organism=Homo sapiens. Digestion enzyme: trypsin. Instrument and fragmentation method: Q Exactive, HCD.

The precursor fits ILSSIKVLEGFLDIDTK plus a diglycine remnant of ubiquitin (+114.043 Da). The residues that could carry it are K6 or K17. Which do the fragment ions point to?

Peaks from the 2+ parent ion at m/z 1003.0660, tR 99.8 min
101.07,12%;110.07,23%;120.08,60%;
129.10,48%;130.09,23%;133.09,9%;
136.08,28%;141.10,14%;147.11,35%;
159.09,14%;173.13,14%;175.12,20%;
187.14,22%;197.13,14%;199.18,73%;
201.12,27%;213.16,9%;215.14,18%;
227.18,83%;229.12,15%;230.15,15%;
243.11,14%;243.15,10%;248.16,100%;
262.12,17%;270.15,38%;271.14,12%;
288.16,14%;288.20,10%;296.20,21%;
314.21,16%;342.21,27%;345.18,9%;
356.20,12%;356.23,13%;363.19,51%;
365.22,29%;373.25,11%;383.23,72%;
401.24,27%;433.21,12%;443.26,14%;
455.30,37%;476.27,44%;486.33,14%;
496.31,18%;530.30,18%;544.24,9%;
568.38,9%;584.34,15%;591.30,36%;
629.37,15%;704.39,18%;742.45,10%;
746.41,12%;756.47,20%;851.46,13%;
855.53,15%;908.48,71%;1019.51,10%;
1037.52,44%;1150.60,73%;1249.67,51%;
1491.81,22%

Looking at y2 at 248.16, y8 at 908.48 and y10 at 1150.60, the match is with K6, not with K17. The modification is placed on K6, which gives ILSSIK(gg)VLEGFLDIDTK.

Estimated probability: 0.99
Labelled peaks: 147.11 is y1; 248.16 is y2; 363.19 is y3; 476.27 is y4; 591.30 is y5; 704.39 is y6; 851.46 is y7; 908.48 is y8; 1037.52 is y9; 1150.60 is y10; 1249.67 is y11; 1491.81 is y12; 746.41 is y12++; 227.18 is b2; 314.21 is b3; 401.24 is b4; 756.47 is b6; 855.53 is b7; 129.10 is y1-H2O; 130.09 is y1-NH3; 230.15 is y2-H2O; 345.18 is y3-H2O; 1019.51 is y9-H2O; 296.20 is b3-H2O; 383.23 is b4-H2O; 496.31 is b5-H2O; 199.18 is a2; 373.25 is a4; 173.13 is int. LS-CO; 201.12 is int. LS; 213.16 is int. VL; 229.12 is int. LD; 270.15 is int. LSS-H2O; 288.16 is int. LSS; 342.21 is int. K(gg)V; 356.23 is int. IK(gg); 433.21 is int. GFLD; 443.26 is int. SIK(gg); 455.30 is int. IK(gg)V; 530.30 is int. SSIK(gg); 568.38 is int. IK(gg)VL; 584.34 is int. K(gg)VLE; 120.08 is imm F